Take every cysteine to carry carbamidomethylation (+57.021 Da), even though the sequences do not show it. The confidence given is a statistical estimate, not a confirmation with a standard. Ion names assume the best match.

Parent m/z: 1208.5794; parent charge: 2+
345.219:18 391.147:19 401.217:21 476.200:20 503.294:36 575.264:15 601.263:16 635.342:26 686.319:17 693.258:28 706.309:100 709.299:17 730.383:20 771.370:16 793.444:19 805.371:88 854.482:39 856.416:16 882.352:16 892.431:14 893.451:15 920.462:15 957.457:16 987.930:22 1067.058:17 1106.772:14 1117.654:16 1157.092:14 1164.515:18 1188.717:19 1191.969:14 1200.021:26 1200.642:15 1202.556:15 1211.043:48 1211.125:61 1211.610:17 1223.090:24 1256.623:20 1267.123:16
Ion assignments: y4+ (503.294), y7+ +HTL (854.482), y11+ (1256.623), b3+ +VCM (391.147), b5+ +IA (575.264), b6+ +M (706.309), b7+ +V (805.371), internal CMIA (476.200)
Rank 1: VCMIAMVSPGNSDAEHTLNTLR (90%)
Modifications: only the fixed ones
Calculated mass: 2415.1345 Da
Matched intensity: 34%
Measured neutral mass: 2415.144 Da
Order taken from the database: V1-M3, I4-A5, S8-N11, S12-E15, H16-L18, N19-R22

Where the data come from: Derived from Adineta vaga. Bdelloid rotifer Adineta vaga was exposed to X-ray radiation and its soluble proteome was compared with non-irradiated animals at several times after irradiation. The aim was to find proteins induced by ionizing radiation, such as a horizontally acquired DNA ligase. Sample details: material: whole animal soluble protein extract. The peptides come from proteins digested with trypsin. The mass spectrometer was timsTOF Pro.